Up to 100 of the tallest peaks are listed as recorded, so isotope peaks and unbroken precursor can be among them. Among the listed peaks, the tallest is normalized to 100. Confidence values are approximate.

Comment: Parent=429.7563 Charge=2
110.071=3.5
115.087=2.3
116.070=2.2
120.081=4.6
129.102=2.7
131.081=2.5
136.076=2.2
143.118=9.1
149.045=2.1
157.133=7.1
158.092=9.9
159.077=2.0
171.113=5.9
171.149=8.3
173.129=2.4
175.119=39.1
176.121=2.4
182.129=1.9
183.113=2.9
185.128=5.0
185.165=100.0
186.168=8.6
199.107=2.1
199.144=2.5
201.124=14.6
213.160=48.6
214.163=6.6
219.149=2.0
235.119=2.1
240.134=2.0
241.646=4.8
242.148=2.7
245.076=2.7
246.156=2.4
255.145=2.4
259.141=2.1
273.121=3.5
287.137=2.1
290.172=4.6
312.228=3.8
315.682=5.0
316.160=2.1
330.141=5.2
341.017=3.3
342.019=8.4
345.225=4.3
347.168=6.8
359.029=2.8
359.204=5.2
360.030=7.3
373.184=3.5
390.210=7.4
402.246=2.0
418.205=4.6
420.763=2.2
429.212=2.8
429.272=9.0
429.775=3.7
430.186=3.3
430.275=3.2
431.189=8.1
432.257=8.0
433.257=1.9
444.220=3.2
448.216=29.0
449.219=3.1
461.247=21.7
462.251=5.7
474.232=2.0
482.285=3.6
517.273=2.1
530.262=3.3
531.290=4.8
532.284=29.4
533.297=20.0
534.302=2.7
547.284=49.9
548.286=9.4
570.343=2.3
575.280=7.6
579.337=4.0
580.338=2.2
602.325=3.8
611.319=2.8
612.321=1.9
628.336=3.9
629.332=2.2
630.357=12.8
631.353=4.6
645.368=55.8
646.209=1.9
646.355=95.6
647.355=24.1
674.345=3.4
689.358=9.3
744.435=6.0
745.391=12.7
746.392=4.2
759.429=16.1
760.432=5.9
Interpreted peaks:
175.12,y1 +R
347.17,y3 +GD
448.22,y4 +T
547.28,y5 +V
646.36,y6 +V
759.43,y7 +L
213.16,b2 +VL
312.23,b3 +V
158.09,y1-NH3
273.12,y2-NH3
330.14,y3-NH3
530.26,y5-NH3
628.34,y6-H2O
629.33,y6-NH3
185.17,a2
131.08,internal TG-CO
159.08,internal TG
171.15,internal VV-CO
173.13,internal VT-CO
183.11,internal VT-H2O
199.14,internal VV
201.12,internal VT
176.12,y1 isotope
186.17,a2 isotope
214.16,b2 isotope
449.22,y4 isotope
548.29,y5 isotope
647.36,y6 isotope
760.43,y7 isotope
Best candidate: VLVVTGDR
Posterior probability: 99%
Mods: none; Calculated monoisotopic mass: 857.4971 Da; Explained intensity: 56%; Bonds covered: 6 of 7; From protein: DNA polymerase I (polA, P9WNU5); Protein positions: 142-149; Precursor neutral mass: 857.498 Da

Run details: Source organism: Mycobacterium tuberculosis H37Rv. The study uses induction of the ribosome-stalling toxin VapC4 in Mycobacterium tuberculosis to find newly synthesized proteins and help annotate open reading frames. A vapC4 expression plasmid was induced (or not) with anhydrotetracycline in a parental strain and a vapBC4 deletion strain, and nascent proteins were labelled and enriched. Enzymatic digestion was performed using trypsin. Note that the instrument was Orbitrap Eclipse.